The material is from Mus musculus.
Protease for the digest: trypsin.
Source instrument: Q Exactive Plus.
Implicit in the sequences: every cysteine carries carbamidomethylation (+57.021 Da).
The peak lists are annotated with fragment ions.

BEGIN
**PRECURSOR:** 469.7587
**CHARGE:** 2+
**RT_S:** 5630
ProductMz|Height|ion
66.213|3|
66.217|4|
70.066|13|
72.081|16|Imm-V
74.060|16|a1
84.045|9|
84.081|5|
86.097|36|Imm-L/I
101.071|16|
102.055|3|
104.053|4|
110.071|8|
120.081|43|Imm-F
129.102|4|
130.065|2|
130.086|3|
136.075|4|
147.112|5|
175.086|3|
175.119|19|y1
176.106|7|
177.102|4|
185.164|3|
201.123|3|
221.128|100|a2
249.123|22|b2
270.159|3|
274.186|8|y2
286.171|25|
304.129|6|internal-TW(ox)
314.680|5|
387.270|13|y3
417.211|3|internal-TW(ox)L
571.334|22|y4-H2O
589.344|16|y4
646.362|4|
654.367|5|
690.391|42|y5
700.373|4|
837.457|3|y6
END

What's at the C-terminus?
R, arginine.

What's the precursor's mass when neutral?
The calculation (m/z − 1.00728) × 2 returns 937.503 Da.

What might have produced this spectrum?
TFTW(ox)LVR (prob. 90%)

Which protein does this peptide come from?
Unconventional myosin-Ic (Myo1c, Q9WTI7), residues 389 to 395.